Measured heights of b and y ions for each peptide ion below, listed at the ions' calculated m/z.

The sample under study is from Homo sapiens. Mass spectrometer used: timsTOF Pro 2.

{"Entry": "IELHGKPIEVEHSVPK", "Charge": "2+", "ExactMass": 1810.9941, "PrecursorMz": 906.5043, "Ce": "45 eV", "data": [[1569.875,3379,"y14"],[1469.775,5405,"b13"],[1319.732,5811,"y12"],[1262.710,6079,"y11"],[1245.684,4595,"b11"],[1134.615,4866,"y10"],[1116.641,8516,"b10"],[1017.573,8242,"b9"],[795.436,1216,"y7"],[678.393,8242,"b6"],[550.298,8379,"b5"],[493.277,7837,"b4"],[430.266,10000,"y4"],[343.234,6758,"y3"]]}

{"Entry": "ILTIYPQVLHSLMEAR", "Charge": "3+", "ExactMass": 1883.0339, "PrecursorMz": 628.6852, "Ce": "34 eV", "data": [[1443.741,3586,"y12"],[1280.678,5312,"y11"],[1183.625,1862,"y10"],[1055.567,1517,"y9"],[956.498,2690,"y8"],[843.414,3862,"y7"],[829.440,4966,"y14 2+"],[778.916,10000,"y13 2+"],[722.374,5586,"y12 2+"],[706.355,4207,"y6"],[640.843,5586,"y11 2+"],[619.323,4414,"y5"],[528.287,4897,"y9 2+"],[506.239,6343,"y4"],[246.156,5864,"y2"],[227.175,5654,"b2"]]}

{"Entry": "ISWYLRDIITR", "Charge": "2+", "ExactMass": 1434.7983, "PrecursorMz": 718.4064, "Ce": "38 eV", "data": [[1261.694,2476,"b10"],[1160.646,1617,"b9"],[1047.562,2145,"b8"],[934.478,5479,"b7"],[886.547,1023,"y7"],[819.451,1782,"b6"],[773.463,2639,"y6"],[663.350,1749,"b5"],[617.362,1155,"y5"],[550.266,2112,"b4"],[502.335,10000,"y4"],[389.251,297,"y3"],[276.167,2046,"y2"]]}

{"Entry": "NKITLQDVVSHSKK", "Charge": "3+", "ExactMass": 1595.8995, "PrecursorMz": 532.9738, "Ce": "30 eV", "data": [[1241.685,3857,"y11"],[1140.637,2081,"y10"],[1098.615,1726,"b10"],[1027.553,2183,"y9"],[912.515,4924,"b8"],[899.495,1929,"y8"],[813.446,2742,"b7"],[784.468,558,"y7"],[741.936,4365,"y13 2+"],[725.904,4314,"b13 2+"],[698.420,4619,"b6"],[685.399,5840,"y6"],[677.888,10000,"y12 2+"],[621.346,4619,"y11 2+"],[586.331,4924,"y5"],[570.822,5430,"y10 2+"],[570.361,5635,"b5"],[514.280,5024,"y9 2+"],[506.295,3909,"b9 2+"],[499.299,2488,"y4"],[457.277,3857,"b4"],[450.251,4060,"y8 2+"],[392.737,5532,"y7 2+"],[362.240,5229,"y3"],[356.229,5635,"b3"],[293.669,7817,"y5 2+"],[275.208,3604,"y2"],[250.153,6245,"y4 2+"],[243.145,3706,"b2"]]}

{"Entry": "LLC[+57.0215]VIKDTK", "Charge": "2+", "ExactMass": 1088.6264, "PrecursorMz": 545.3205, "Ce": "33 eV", "data": [[976.550,2047,"y8"],[943.528,2690,"b8"],[863.466,8828,"y7"],[842.480,3274,"b7"],[703.435,2808,"y6"],[604.366,9238,"y5"],[599.359,4211,"b5"],[491.282,526,"y4"],[486.274,4736,"b4"],[387.206,10000,"b3"],[363.187,4211,"y3"],[248.160,3567,"y2"],[227.175,9590,"b2"]]}

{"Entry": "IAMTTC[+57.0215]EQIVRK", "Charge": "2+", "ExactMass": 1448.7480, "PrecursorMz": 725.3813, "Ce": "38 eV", "data": [[1336.671,6841,"y11"],[1265.634,8555,"y10"],[1134.594,6577,"y9"],[1033.546,6445,"y8"],[932.498,5791,"y7"],[772.468,7236,"y6"],[515.366,6313,"y4"],[402.282,10000,"y3"]]}

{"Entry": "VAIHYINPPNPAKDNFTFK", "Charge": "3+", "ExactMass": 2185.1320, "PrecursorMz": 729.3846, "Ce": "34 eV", "data": [[1375.700,1621,"y12"],[1119.595,856,"b10"],[1067.552,450,"y9"],[1008.521,2162,"y17 2+"],[951.979,3198,"y16 2+"],[946.986,3647,"b17 2+"],[899.462,2478,"y7"],[883.449,2837,"y15 2+"],[811.446,9731,"b7"],[801.917,8828,"y14 2+"],[771.367,3784,"y6"],[765.907,3289,"b14 2+"],[745.375,4504,"y13 2+"],[697.403,5811,"b6"],[688.354,5000,"y12 2+"],[656.340,2612,"y5"],[644.346,3064,"b12 2+"],[591.301,2072,"y10 2+"],[584.319,10000,"b5"],[534.280,4595,"y9 2+"],[503.279,4055,"b9 2+"],[421.256,2522,"b4"]]}

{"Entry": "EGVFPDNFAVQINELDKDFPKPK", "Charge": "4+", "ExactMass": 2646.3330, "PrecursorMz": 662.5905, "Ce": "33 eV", "data": [[1330.700,1643,"y11"],[1216.657,3142,"y10"],[1108.073,3357,"y19 2+"],[1087.615,6357,"y9"],[1059.547,10000,"y18 2+"],[1002.033,3428,"y17 2+"],[977.436,3000,"b9"],[974.531,3787,"y8"],[958.973,5000,"b17 2+"],[945.012,7358,"y16 2+"],[906.399,4429,"b8"],[871.478,5000,"y15 2+"],[859.504,3428,"y7"],[835.959,5713,"y14 2+"],[786.425,5215,"y13 2+"],[759.331,9858,"b7"],[731.409,1357,"y6"],[722.396,5645,"y12 2+"],[665.854,7715,"y11 2+"],[645.288,3787,"b6"],[616.382,4285,"y5"],[544.311,8145,"y9 2+"],[469.313,6572,"y4"],[372.261,714,"y3"],[286.140,3357,"b3"]]}

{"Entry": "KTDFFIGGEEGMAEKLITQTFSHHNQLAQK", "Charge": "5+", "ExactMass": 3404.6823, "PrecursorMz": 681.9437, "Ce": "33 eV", "data": [[1327.653,782,"y24 2+"],[1270.632,6870,"y22 2+"],[1181.547,1652,"b11"],[1141.589,5044,"y20 2+"],[1124.526,4871,"b10"],[1062.544,9824,"y9"],[1047.558,7915,"y18 2+"],[995.483,9131,"b9"],[883.471,7046,"y15 2+"],[866.441,10000,"b8"],[838.453,4175,"y7"],[826.929,2261,"y14 2+"],[809.419,3130,"b7"],[770.387,5825,"y13 2+"],[752.398,8608,"b6"],[719.863,7563,"y12 2+"],[701.394,1652,"y6"],[655.834,3652,"y11 2+"],[639.314,7827,"b5"],[587.351,7129,"y5"],[531.776,7393,"y9 2+"],[492.245,5825,"b4"],[488.260,10000,"y8 2+"],[346.208,7046,"y3"],[275.171,7480,"y2"]]}

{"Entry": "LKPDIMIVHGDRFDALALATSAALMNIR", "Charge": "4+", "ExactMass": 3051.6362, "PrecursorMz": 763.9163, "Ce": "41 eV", "data": [[1160.646,3044,"y11"],[1089.591,4058,"b20 2+"],[1047.602,3840,"b9"],[1047.562,2610,"y10"],[1039.067,7393,"b19 2+"],[1003.528,652,"y19 2+"],[976.524,870,"y9"],[947.006,8115,"b17 2+"],[911.488,10000,"b16 2+"],[875.477,3767,"y8"],[854.946,6665,"b15 2+"],[811.475,2319,"b7"],[788.445,2681,"y7"],[765.919,4348,"y15 2+"],[717.408,3333,"y6"],[698.391,5220,"b6"],[646.370,9780,"y5"],[567.350,3984,"b5"],[533.286,6958,"y4"],[402.246,4131,"y3"],[267.147,7534,"y4 2+"]]}

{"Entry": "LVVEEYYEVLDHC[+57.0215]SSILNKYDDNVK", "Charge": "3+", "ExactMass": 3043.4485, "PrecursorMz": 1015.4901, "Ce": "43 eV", "data": [[1416.655,8159,"y23 2+"],[1367.121,4827,"y22 2+"],[1302.600,6323,"y21 2+"],[1285.610,7588,"b21 2+"],[1238.078,7700,"y20 2+"],[1156.547,6323,"y19 2+"],[1124.551,10000,"b9"],[1075.015,7930,"y18 2+"],[1025.483,4827,"b8"],[1010.494,7124,"y17 2+"],[995.479,2299,"y8"],[968.953,6895,"b16 2+"],[960.960,5518,"y16 2+"],[912.411,9653,"b15 2+"],[904.418,4827,"y15 2+"],[881.436,6665,"y7"],[846.904,7012,"y14 2+"],[778.375,7012,"y13 2+"],[753.341,5288,"y6"],[733.377,4941,"b6"],[611.327,9883,"y10 2+"],[570.313,4827,"b5"],[441.271,8047,"b4"],[360.224,8047,"y3"],[312.228,7930,"b3"]]}